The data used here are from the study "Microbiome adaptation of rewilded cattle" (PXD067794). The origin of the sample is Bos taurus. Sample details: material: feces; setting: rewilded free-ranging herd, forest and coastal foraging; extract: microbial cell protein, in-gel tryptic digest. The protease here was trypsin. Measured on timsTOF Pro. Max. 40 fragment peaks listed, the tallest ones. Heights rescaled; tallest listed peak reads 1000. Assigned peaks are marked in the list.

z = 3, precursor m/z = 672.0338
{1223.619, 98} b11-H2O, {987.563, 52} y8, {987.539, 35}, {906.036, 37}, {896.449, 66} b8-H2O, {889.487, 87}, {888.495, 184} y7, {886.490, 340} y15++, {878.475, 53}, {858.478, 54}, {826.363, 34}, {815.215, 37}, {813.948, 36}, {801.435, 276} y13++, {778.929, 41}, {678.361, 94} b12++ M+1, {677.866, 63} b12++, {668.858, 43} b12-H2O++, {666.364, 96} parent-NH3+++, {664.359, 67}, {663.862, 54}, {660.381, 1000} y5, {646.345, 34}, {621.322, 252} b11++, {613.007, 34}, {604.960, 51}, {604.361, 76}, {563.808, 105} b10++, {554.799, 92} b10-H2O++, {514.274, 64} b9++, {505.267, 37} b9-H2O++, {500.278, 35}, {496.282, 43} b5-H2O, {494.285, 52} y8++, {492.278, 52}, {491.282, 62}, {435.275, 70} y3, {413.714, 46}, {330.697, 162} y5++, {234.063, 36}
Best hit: ELGLTERDIVDIPQLFR
Assignment confidence: probable
Other candidates: -
Modifications: none
Molecular formula: C90H148N24O28
Theoretical neutral mass: 2013.0895 Da
Cleavages seen: 7 of 16
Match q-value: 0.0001
Protein: Protein-arginine deiminase type-4 (PADI4, E1BCN3)
Position in protein: 636-652
Organism: Bos taurus